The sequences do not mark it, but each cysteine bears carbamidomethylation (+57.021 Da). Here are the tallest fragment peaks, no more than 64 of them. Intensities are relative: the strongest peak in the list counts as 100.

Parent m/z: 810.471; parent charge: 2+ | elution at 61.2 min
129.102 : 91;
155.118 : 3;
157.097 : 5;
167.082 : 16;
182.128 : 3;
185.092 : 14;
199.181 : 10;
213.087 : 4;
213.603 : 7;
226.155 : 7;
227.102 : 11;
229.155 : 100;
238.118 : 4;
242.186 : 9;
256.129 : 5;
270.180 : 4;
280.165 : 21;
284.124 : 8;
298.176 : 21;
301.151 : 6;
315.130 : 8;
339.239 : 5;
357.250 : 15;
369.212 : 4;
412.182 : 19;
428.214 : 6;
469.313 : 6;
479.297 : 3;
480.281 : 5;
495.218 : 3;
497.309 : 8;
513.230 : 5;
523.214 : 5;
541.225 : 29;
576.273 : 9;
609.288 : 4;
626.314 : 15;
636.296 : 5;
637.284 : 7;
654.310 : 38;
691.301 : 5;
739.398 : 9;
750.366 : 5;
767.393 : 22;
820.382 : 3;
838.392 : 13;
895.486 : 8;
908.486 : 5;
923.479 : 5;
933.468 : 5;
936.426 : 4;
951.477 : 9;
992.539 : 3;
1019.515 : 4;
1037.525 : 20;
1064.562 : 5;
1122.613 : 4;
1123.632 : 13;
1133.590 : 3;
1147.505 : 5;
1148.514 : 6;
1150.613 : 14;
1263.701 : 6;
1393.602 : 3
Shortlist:
1. KAPSLPEGQEIIKPL (confidence 0.90)
Mods: none; Elemental formula: C74H126N18O22; Monoisotopic mass: 1618.9294 Da; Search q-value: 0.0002; Protein: Dihydroxy-acid dehydratase, mitochondrial (ILV3, P39522); Protein positions: 381-395; Protein's organism: Saccharomyces cerevisiae; Order not fixed by the main ion series: K1-L5, P6-Q9, P14-L15
Peak assignments:
129.102 : 91 unassigned;
155.118 : 3 unassigned;
157.097 : 5 unassigned;
167.082 : 16 unassigned;
182.128 : 3 b2-H2O;
185.092 : 14 unassigned;
199.181 : 10 unassigned;
213.087 : 4 unassigned;
213.603 : 7 unassigned;
226.155 : 7 unassigned;
227.102 : 11 unassigned;
229.155 : 100 y2;
238.118 : 4 internal APS-H2O;
242.186 : 9 unassigned;
256.129 : 5 internal APS;
270.180 : 4 unassigned;
280.165 : 21 b3-NH3;
284.124 : 8 internal PEG;
298.176 : 21 internal PSL;
301.151 : 6 unassigned;
315.130 : 8 internal EGQ;
339.239 : 5 y3-H2O;
357.250 : 15 y3;
369.212 : 4 internal APSL;
412.182 : 19 internal PEGQ;
428.214 : 6 internal GQEI;
469.313 : 6 a5;
479.297 : 3 b5-H2O;
480.281 : 5 b5-NH3;
495.218 : 3 unassigned;
497.309 : 8 b5;
513.230 : 5 unassigned;
523.214 : 5 unassigned;
541.225 : 29 internal PEGQE;
576.273 : 9 unassigned;
609.288 : 4 unassigned;
626.314 : 15 unassigned;
636.296 : 5 unassigned;
637.284 : 7 unassigned;
654.310 : 38 internal PEGQEI;
691.301 : 5 unassigned;
739.398 : 9 unassigned;
750.366 : 5 unassigned;
767.393 : 22 unassigned;
820.382 : 3 unassigned;
838.392 : 13 unassigned;
895.486 : 8 unassigned;
908.486 : 5 b9;
923.479 : 5 unassigned;
933.468 : 5 unassigned;
936.426 : 4 unassigned;
951.477 : 9 unassigned;
992.539 : 3 unassigned;
1019.515 : 4 b10-H2O;
1037.525 : 20 b10;
1064.562 : 5 unassigned;
1122.613 : 4 a11;
1123.632 : 13 y10;
1133.590 : 3 b11-NH3;
1147.505 : 5 unassigned;
1148.514 : 6 unassigned;
1150.613 : 14 b11;
1263.701 : 6 b12;
1393.602 : 3 unassigned

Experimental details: The specimen is from Saccharomyces cerevisiae. Baker's yeast strains (wild type, RPN4 deletion, and reduced-proteasome PRE1 promoter mutant) were exposed briefly to ethanol. The proteomes were compared to see how the ubiquitin-proteasome system and Rpn4 shape the ethanol stress response. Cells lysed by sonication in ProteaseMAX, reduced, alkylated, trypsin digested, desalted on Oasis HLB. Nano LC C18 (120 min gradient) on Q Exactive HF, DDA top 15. The sample: medium: YPD. The digest was prepared with trypsin. The instrument was Q Exactive HF.